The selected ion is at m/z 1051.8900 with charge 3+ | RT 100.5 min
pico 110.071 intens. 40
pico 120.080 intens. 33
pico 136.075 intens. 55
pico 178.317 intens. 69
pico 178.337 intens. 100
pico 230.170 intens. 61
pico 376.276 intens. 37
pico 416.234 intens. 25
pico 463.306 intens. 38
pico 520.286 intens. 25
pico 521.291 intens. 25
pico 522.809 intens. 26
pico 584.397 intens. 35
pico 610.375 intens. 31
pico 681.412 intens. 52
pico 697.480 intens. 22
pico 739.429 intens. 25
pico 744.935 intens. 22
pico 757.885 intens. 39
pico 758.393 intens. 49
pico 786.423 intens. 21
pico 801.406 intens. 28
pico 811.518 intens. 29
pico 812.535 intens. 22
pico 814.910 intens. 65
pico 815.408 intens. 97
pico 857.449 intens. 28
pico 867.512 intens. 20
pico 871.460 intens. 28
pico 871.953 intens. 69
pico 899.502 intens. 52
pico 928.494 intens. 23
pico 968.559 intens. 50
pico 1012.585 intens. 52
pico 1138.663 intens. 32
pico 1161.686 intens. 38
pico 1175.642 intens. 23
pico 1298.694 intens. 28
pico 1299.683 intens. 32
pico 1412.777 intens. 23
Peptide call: (+229.16)-ADQELLLYSHDN(+0.98)IIC(+57.02)GITSVAFSK(+229.16)
Chance of being right: 80%
Identified fragments:
pico 110.071 intens. 40 immonium H
pico 120.080 intens. 33 immonium F
pico 136.075 intens. 55 immonium Y
pico 178.317 intens. 69 unassigned
pico 178.337 intens. 100 unassigned
pico 230.170 intens. 61 whole tag
pico 376.276 intens. 37 y1
pico 416.234 intens. 25 b2
pico 463.306 intens. 38 y2
pico 520.286 intens. 25 unassigned
pico 521.291 intens. 25 unassigned
pico 522.809 intens. 26 unassigned
pico 584.397 intens. 35 unassigned
pico 610.375 intens. 31 y3
pico 681.412 intens. 52 y4
pico 697.480 intens. 22 unassigned
pico 739.429 intens. 25 unassigned
pico 744.935 intens. 22 unassigned
pico 757.885 intens. 39 b11 2+
pico 758.393 intens. 49 b11 2+ iso1
pico 786.423 intens. 21 b5
pico 801.406 intens. 28 unassigned
pico 811.518 intens. 29 unassigned
pico 812.535 intens. 22 unassigned
pico 814.910 intens. 65 unassigned
pico 815.408 intens. 97 b12 2+
pico 857.449 intens. 28 unassigned
pico 867.512 intens. 20 y6
pico 871.460 intens. 28 unassigned
pico 871.953 intens. 69 unassigned
pico 899.502 intens. 52 b6
pico 928.494 intens. 23 unassigned
pico 968.559 intens. 50 y7
pico 1012.585 intens. 52 b7
pico 1138.663 intens. 32 y9
pico 1161.686 intens. 38 unassigned
pico 1175.642 intens. 23 b8
pico 1298.694 intens. 28 y10
pico 1299.683 intens. 32 unassigned
pico 1412.777 intens. 23 unassigned

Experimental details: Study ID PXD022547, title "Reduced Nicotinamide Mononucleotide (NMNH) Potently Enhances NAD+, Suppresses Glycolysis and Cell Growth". The sample comes from Homo sapiens. Conditions of this sample: material: cultured cells. Enzymatic digestion was performed using trypsin. Instrument = Orbitrap Fusion Lumos; fragmentation = HCD.